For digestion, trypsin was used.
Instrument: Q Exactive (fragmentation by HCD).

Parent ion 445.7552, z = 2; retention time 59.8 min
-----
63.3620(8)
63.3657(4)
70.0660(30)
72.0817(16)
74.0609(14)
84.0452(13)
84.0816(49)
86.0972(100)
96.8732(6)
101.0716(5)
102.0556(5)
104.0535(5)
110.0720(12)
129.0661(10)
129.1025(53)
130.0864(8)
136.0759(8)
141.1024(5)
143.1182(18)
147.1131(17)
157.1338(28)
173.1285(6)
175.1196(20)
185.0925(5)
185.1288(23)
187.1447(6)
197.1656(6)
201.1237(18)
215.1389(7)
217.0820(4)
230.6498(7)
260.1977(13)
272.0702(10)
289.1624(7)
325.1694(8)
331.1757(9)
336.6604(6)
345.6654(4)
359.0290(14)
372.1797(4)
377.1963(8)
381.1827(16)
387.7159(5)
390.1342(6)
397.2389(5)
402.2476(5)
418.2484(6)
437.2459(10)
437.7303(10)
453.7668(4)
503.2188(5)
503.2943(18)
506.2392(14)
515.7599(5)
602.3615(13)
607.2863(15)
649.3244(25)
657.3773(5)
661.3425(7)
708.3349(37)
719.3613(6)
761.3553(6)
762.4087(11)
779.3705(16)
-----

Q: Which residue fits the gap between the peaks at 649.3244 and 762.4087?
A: The peaks are 113.0843 apart, matching leucine or isoleucine (L/I) with residue mass 113.0841.

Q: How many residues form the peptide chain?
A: Length: 7 residues.

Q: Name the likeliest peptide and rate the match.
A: KIMEEIK (confidence 0.95)

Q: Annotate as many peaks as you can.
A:
| m/z | ion |
|---|---|
| 84.0452 | E-H2O immonium |
| 84.0816 | K-NH3 immonium |
| 86.0972 | L/I immonium |
| 102.0556 | E immonium |
| 104.0535 | M immonium |
| 129.1025 | y1-H2O |
| 130.0864 | y1-NH3 |
| 147.1131 | y1 |
| 260.1977 | y2 |
| 325.1694 | y5²⁺ |
| 372.1797 | int(EEI) |
| 390.1342 | int(MEE) |
| 437.2459 | parent-NH3²⁺ |
| 503.2188 | int(IMEE) |
| 649.3244 | y5 |
| 762.4087 | y6 |

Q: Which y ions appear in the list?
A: y1, y2, y5 and y6.

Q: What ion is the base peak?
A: m/z 86.0972 is assigned as L/I immonium, that is, the immonium ion of leucine or isoleucine.

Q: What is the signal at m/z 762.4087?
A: m/z 762.4087, ion y6, the last 6 residues (IMEEIK), charge 1+.

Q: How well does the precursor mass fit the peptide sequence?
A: With a calculated m/z of 445.7544, the error comes to +1.7 ppm.